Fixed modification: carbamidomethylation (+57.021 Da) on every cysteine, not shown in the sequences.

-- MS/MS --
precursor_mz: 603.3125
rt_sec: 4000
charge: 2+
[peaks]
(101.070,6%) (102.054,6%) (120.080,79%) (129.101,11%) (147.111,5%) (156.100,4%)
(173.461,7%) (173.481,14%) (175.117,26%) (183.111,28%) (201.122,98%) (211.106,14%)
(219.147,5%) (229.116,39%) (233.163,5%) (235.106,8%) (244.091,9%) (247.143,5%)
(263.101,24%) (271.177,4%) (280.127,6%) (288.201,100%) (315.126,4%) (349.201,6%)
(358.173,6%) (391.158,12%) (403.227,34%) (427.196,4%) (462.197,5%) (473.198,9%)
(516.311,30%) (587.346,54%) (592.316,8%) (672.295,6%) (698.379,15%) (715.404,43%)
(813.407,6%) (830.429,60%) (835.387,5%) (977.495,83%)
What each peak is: 101.07 imm. Q | 102.05 a1 | 120.08 imm. F | 175.12 y1 | 201.12 a2 | 211.11 b2-H2O | 219.15 int VF-CO | 229.12 b2 | 235.11 int FD-CO | 244.09 int DQ | 247.14 int VF | 263.10 int FD | 271.18 y2-NH3 | 288.20 y2 | 315.13 int DQA | 349.20 y6-H2O(2+) | 358.17 b3-H2O | 391.16 int FDQ | 403.23 y3 | 462.20 int FDQA | 473.20 b4-H2O | 516.31 y4 | 587.35 y5 | 672.30 b6-H2O | 698.38 y6-NH3 | 715.40 y6 | 813.41 y7-NH3 | 830.43 y7 | 977.50 y8
Suggested sequence: EVFDQAIDIR (prob. 99%)
Error: +1.4 ppm | Bonds covered: 8 of 9 | Order taken from the database: E1-V2

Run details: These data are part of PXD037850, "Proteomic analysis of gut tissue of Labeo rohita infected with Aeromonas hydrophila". Organism(s): Labeo rohita. Sample details: material: intestine tissue; treatment: vehicle (PBS injection); time: 48 hours post infection. For digestion, trypsin was used. The instrument in this experiment was Orbitrap Fusion; ions were fragmented by HCD.